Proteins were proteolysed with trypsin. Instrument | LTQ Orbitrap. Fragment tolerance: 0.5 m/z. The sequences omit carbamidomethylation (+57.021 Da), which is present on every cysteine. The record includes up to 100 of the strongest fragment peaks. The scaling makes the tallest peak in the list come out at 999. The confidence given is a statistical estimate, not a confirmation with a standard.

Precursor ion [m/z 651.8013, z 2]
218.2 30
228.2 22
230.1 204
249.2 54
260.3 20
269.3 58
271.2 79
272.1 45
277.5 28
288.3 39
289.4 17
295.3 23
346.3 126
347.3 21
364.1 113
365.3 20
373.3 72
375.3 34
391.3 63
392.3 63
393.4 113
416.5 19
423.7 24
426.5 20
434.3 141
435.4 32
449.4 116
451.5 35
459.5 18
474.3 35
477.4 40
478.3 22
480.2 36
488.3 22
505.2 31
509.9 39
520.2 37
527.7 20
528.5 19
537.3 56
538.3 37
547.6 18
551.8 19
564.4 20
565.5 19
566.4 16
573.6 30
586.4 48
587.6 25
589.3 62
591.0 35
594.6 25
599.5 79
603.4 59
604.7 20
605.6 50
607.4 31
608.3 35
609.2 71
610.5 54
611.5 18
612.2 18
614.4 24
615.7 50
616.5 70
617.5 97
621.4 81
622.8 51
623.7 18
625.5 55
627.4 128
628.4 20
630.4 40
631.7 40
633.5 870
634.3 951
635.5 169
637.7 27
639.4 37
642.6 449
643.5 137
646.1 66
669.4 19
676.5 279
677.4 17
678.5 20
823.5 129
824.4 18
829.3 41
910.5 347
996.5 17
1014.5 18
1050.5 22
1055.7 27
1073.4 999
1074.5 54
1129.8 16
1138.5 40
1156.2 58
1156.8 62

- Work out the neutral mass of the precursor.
  Applying (m/z − 1.00728) × 2 yields 1301.588 Da.

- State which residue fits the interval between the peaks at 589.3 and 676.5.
  Delta = 87.2; match: serine (S) (residue mass 87.0).

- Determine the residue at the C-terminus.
  Lysine (K)

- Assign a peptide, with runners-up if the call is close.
  TQYSFSDNAAAK - high

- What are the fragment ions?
  218.2 -> y(2); 474.3 -> y(5); 589.3 -> y(6); 676.5 -> y(7); 823.5 -> y(8); 910.5 -> y(9); 1073.4 -> y(10); 230.1 -> b(2); 393.4 -> b(3); 480.2 -> b(4); 627.4 -> b(5); 829.3 -> b(7); 1014.5 -> b(9); 375.3 -> b(3)-H2O; 609.2 -> b(5)-H2O; 1138.5 -> b(11)-H2O; 599.5 -> a(5); 642.6 -> precursor-H2O 2+; 628.4 -> b(5) M+1; 677.4 -> y(7) M+1; 824.4 -> y(8) M+1; 1074.5 -> y(10) M+1

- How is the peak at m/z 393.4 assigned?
  At m/z 393.4: b(3), corresponding to the first 3 residues (TQY), charge 1+.

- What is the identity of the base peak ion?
  The ion at m/z 1073.4 is y(10), corresponding to the last 10 residues (YSFSDNAAAK), charge 1+.

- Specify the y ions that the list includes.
  y2, y5, y6, y7, y8, y9 and y10.